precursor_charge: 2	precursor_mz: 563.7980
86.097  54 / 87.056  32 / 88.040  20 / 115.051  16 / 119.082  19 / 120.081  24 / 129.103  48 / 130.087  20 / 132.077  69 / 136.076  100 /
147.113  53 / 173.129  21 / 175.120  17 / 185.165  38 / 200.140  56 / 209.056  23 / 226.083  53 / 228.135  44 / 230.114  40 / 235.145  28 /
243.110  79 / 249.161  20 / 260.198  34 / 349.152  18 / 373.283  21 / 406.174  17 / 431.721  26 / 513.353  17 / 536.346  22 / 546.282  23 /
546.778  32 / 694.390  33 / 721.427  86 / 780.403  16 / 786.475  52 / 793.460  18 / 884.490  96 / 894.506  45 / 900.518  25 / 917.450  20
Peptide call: NQYGQYLLK
Match probability: 99%
Mods: none | Chemical formula: C52H79N13O15 | Mass error: -0.4 ppm | Backbone bonds with an ion: 6 of 8 | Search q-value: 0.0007 | Precursor neutral mass: 1125.581 Da | Order taken from the database: N1-Q2, G4-Q5
Annotated peaks:
- L/I immonium, 86.097
- a1, 87.056
- y1-H2O, 129.103
- y1-NH3, 130.087
- Y immonium, 136.076
- y1, 147.113
- b2-NH3, 226.083
- b2, 243.110
- y2, 260.198
- internal QYG, 349.152
- y3, 373.283
- b3, 406.174
- y4, 536.346
- y6, 721.427
- y7, 884.490

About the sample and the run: Sample conditions: organism: mouse cecal microbiota; treatment: 100% U-13C glucose labelling; medium: deoxygenated M9 medium with 0.3 g/L sodium thioglycolate; setting: anaerobic incubation. Peptides were produced with trypsin as the protease. Spectra were recorded on Orbitrap Fusion Lumos using HCD fragmentation.